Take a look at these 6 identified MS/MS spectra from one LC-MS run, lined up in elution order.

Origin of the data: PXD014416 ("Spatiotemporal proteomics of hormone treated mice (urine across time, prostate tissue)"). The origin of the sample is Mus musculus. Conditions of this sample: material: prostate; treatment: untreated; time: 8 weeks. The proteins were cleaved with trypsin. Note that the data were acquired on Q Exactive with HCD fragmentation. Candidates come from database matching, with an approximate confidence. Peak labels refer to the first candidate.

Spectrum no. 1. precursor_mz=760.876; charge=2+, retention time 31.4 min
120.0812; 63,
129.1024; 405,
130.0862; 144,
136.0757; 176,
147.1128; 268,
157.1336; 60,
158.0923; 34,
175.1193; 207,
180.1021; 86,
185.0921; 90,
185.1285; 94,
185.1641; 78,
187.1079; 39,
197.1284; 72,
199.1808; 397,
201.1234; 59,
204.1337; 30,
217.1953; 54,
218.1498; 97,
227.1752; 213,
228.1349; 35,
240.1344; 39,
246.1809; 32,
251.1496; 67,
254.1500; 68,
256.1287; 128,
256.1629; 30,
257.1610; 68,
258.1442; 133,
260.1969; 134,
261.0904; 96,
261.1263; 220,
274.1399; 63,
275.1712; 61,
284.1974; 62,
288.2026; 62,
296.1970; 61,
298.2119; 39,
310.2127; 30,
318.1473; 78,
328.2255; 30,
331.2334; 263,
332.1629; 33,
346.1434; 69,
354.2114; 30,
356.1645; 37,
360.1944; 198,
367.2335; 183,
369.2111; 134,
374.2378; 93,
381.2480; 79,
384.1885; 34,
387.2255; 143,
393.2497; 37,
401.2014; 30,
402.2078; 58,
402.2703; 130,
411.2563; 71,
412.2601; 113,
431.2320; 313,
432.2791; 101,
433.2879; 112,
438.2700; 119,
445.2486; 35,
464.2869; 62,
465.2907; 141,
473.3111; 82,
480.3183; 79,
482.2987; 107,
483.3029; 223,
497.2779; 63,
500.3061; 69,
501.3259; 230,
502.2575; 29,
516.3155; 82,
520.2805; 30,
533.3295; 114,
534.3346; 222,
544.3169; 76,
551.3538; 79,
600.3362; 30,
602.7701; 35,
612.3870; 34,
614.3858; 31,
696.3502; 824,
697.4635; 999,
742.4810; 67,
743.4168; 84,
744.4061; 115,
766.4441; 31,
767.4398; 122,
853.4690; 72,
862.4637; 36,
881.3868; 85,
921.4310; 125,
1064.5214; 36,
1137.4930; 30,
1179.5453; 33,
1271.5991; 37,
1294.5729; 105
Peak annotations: [(129.10, "y1-H2O"), (130.09, "y1-NH3"), (147.11, "y1"), (199.18, "a2"), (227.18, "b2"), (257.16, "y2-H2O"), (258.14, "y2-NH3"), (275.17, "y2"), (374.24, "y3"), (473.31, "y4"), (862.46, "y8"), (1064.52, "y10"), (1179.55, "y11"), (1294.57, "y12")]
Putative IDs: {"ILDDSDSNTSVVQK": 0.90}
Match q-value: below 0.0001

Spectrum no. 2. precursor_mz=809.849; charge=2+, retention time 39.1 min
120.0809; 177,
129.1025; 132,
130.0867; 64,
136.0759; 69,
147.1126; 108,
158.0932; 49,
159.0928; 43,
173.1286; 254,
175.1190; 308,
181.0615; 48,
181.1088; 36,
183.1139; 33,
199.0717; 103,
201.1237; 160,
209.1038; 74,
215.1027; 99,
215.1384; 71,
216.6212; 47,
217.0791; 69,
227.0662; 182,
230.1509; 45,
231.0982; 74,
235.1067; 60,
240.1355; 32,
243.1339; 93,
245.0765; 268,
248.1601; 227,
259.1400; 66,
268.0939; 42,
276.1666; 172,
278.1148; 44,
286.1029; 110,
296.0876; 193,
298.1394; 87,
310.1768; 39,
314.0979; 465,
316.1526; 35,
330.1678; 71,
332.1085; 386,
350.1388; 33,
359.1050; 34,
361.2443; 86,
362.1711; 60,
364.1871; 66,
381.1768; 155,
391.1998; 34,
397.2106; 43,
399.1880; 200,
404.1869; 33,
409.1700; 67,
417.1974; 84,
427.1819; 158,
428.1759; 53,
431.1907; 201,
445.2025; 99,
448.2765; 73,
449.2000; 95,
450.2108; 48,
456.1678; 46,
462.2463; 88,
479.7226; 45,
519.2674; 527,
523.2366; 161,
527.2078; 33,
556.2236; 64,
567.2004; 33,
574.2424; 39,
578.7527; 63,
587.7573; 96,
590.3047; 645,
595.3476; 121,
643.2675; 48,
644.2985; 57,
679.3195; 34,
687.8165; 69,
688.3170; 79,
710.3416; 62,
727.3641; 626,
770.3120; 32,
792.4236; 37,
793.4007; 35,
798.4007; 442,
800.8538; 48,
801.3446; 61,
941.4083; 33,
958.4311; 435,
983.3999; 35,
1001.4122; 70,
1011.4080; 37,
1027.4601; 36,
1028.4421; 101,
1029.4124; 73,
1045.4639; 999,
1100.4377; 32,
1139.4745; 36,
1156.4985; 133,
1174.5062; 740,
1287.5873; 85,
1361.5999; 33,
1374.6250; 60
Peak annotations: [(158.09, "y1-NH3"), (159.09, "immonium W"), (173.13, "internal SL-CO"), (175.12, "y1"), (181.11, "internal AH-CO"), (183.11, "internal SL-H2O"), (201.12, "internal SL"), (209.10, "internal AH"), (215.14, "internal LE-CO"), (217.08, "a2"), (227.07, "b2-H2O"), (243.13, "internal LE"), (245.08, "b2"), (259.14, "y2-NH3"), (276.17, "y2"), (298.14, "internal DSL-H2O"), (314.10, "b3-H2O"), (316.15, "internal DSL"), (330.17, "internal SLE"), (332.11, "b3"), (417.20, "internal SLES"), (427.18, "b4-H2O"), (456.17, "internal SC[Carbamidomethyl]AH"), (462.25, "y3"), (479.72, "y8(2+)"), (519.27, "y4"), (523.24, "y9(2+)"), (556.22, "b5-H2O"), (578.75, "y10-H2O(2+)"), (587.76, "y10(2+)"), (590.30, "y5"), (644.30, "y11(2+)"), (687.82, "y12(2+)"), (688.32, "y12(2+) M+1"), (710.34, "y6-NH3"), (727.36, "y6"), (798.40, "y7"), (941.41, "y8-NH3"), (958.43, "y8"), (1027.46, "y9-H2O"), (1028.44, "y9-NH3"), (1045.46, "y9"), (1100.44, "b10"), (1156.50, "y10-H2O"), (1174.51, "y10"), (1287.59, "y11"), (1374.63, "y12")]
Putative IDs: {"EDSLESC[Carbamidomethyl]AHAGWTR": 0.99}
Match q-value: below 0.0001

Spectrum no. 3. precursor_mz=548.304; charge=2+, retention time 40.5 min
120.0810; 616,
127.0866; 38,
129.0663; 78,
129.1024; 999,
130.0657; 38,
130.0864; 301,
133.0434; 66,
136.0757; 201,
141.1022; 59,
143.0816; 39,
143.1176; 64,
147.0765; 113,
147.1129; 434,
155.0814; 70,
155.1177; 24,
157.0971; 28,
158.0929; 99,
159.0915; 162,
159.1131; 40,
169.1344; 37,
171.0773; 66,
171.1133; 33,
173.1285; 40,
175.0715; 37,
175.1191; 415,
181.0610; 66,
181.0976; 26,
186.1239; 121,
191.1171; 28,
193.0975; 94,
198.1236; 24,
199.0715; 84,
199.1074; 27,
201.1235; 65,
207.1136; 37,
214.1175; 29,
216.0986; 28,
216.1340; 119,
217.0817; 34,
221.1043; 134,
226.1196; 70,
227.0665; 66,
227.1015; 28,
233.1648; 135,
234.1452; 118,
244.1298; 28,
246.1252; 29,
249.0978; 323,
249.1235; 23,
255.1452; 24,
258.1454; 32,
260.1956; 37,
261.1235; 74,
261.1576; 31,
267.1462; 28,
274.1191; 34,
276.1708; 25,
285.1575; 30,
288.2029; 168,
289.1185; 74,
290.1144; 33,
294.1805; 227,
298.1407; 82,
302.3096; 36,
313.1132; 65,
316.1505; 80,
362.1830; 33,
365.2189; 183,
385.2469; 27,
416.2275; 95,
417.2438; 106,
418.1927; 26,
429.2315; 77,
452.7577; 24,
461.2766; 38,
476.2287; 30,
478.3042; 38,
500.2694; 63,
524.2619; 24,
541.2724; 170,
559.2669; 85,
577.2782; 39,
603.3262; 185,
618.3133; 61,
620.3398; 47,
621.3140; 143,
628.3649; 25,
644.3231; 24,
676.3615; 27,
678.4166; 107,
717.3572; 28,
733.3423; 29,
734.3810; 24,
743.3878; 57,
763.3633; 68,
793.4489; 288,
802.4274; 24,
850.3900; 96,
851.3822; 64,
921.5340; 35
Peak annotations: [(120.08, "immonium F"), (129.10, "y1-H2O"), (130.09, "y1-NH3"), (147.08, "a2"), (147.11, "y1"), (175.07, "b2"), (276.17, "y2-H2O"), (285.16, "b3-H2O"), (294.18, "y2"), (298.14, "internal DSL-H2O"), (316.15, "internal DSL"), (365.22, "y3"), (385.25, "internal SLLA"), (418.19, "b4"), (429.23, "internal DSLL"), (452.76, "y8-NH3(2+)"), (461.28, "y8(2+)"), (478.30, "y4"), (618.31, "b6"), (678.42, "y6"), (793.45, "y7"), (802.43, "b8"), (921.53, "y8")]
Putative IDs: {"SSKDSLLAFK": 0.99}
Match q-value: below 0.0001

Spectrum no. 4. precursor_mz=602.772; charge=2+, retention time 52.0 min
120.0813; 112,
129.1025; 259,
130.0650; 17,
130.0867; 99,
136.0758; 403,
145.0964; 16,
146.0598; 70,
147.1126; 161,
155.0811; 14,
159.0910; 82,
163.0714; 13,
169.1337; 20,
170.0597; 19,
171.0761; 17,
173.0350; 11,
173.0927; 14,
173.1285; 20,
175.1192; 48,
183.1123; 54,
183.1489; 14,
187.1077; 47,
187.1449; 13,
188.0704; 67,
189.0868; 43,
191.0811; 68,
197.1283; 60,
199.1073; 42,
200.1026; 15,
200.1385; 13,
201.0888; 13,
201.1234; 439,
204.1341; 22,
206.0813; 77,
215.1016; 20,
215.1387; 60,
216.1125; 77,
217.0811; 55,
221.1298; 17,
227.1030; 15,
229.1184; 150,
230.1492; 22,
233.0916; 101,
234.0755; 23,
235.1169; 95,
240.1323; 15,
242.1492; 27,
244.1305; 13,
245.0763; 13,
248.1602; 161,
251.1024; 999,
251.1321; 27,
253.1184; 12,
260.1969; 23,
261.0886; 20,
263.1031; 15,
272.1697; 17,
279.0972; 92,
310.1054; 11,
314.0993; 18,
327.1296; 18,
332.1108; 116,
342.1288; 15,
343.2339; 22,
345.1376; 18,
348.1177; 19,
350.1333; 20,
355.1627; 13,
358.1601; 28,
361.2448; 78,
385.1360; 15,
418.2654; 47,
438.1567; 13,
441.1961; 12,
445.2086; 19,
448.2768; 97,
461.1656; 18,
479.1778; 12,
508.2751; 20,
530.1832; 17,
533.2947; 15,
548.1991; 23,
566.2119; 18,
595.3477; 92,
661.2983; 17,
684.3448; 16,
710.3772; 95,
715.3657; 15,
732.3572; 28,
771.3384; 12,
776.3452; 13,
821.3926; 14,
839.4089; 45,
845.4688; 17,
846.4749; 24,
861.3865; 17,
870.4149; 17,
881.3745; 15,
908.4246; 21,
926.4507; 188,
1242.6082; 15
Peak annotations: [(120.08, "immonium F"), (129.10, "y1-H2O"), (130.09, "y1-NH3"), (136.08, "immonium Y"), (147.11, "y1"), (173.13, "internal SL-CO"), (183.11, "internal SL-H2O"), (187.14, "internal LT-CO"), (189.09, "internal SE-CO"), (197.13, "internal LT-H2O"), (201.12, "internal SL"), (215.14, "internal LT"), (217.08, "internal SE"), (230.15, "y2-H2O"), (245.08, "internal ED"), (248.16, "y2"), (251.10, "a2"), (261.09, "b2-H2O"), (263.10, "internal DF"), (279.10, "b2"), (314.10, "internal SED-H2O"), (332.11, "internal SED"), (343.23, "y3-H2O"), (348.12, "b3-H2O"), (350.13, "internal DFS"), (361.24, "y3"), (448.28, "y4"), (479.18, "internal SEDF"), (595.35, "y5"), (710.38, "y6"), (839.41, "y7"), (926.45, "y8")]
Putative IDs: {"DYSEDFSLTK": 0.99}
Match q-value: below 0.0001

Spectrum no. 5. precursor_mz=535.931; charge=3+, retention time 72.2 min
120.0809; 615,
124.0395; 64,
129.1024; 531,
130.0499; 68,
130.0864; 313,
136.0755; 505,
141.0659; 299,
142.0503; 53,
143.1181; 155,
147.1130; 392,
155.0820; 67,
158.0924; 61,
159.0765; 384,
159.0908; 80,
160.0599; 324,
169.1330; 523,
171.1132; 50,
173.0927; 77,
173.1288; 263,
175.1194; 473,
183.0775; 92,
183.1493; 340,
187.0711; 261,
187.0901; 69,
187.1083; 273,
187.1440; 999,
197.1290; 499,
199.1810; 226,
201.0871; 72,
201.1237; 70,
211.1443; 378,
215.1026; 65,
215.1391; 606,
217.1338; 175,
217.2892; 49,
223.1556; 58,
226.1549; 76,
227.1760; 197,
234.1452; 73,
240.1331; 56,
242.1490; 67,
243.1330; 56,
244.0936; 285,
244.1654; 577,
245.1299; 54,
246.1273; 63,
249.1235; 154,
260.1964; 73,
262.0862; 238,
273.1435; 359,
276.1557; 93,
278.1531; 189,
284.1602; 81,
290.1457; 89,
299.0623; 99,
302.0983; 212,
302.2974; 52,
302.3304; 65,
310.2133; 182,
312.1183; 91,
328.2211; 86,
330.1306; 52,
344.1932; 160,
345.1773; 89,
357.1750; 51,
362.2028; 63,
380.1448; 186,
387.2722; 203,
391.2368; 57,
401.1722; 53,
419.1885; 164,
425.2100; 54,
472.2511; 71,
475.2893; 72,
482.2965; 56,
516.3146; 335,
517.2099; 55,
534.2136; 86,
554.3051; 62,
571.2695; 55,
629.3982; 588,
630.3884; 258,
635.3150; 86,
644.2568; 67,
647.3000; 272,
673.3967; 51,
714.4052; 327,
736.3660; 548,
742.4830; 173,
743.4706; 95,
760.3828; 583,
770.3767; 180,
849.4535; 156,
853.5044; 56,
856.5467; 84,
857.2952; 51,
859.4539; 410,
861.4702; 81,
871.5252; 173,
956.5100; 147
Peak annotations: [(129.10, "y1-H2O"), (130.09, "y1-NH3"), (147.11, "y1"), (159.08, "a2"), (173.09, "y3-NH3(2+)"), (187.07, "b2"), (234.15, "y2"), (302.10, "b3"), (344.19, "y3-H2O"), (345.18, "y3-NH3"), (362.20, "y3"), (401.17, "b4"), (475.29, "y4"), (635.32, "y5"), (644.26, "b6"), (736.37, "y6"), (849.45, "y7")]
Putative IDs: {"GEDVDQLITC[Carbamidomethyl]IQSK": 0.99}
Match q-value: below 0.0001
Probable co-eluting peptide: EAEILEVLR, charge 2, m/z 536.31; its peaks: y1 175.12, b2 201.09, b3 330.13, y3 387.27, y4 516.31, y5 629.40, y6 742.48, y7 871.53

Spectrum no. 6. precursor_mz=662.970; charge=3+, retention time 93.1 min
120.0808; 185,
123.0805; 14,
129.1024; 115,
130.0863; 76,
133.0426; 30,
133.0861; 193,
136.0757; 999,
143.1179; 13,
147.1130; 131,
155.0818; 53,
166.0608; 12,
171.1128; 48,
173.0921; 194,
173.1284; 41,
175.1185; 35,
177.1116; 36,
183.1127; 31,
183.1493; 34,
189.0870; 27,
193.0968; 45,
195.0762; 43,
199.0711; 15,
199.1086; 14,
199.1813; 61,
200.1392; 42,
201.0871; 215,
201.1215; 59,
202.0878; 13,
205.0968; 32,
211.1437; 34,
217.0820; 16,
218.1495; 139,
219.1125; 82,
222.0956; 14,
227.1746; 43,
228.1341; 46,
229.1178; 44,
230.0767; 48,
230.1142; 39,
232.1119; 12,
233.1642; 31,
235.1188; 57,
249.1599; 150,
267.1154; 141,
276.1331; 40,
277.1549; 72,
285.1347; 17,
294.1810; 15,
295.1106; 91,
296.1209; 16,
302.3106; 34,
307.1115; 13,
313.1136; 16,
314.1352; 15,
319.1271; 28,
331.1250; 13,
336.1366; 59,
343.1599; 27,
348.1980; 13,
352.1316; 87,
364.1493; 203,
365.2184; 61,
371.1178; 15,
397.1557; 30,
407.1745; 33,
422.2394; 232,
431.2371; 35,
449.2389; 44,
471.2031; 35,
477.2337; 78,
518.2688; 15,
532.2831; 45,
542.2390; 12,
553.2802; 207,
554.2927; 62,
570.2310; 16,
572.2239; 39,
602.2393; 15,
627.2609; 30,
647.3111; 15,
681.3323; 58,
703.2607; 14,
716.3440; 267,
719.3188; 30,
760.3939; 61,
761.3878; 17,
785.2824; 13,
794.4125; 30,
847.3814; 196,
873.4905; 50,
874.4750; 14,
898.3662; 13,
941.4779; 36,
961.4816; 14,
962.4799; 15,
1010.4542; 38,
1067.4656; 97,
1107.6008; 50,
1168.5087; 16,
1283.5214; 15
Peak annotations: [(120.08, "immonium F"), (129.10, "y1-H2O"), (130.09, "y1-NH3"), (136.08, "immonium Y"), (147.11, "y1"), (173.09, "a2"), (183.11, "y3(2+)"), (189.09, "internal DT-CO"), (199.07, "internal DT-H2O"), (199.18, "internal IL-CO"), (200.14, "y2-H2O"), (201.09, "b2"), (201.12, "y2-NH3"), (202.09, "b2 M+1"), (205.10, "internal GF"), (217.08, "internal DT"), (218.15, "y2"), (219.11, "internal FA"), (227.17, "internal IL"), (228.13, "internal LN"), (230.08, "internal ND"), (249.16, "internal YI-CO"), (267.12, "internal YM-CO"), (276.13, "internal GFA"), (277.15, "internal YI"), (295.11, "internal YM"), (313.11, "internal NDT-H2O"), (331.13, "internal NDT"), (336.14, "internal MGF"), (343.16, "internal LND"), (352.13, "internal GYM"), (364.15, "b3"), (365.22, "y3"), (407.17, "internal MGFA"), (422.24, "y4"), (449.24, "a4"), (477.23, "b4"), (553.28, "y5"), (716.34, "y6"), (847.38, "y7"), (1010.45, "y8"), (1067.47, "y9"), (1168.51, "y10")]
Putative IDs: {"AEYILNDTGYMYMGFAK": 0.99}
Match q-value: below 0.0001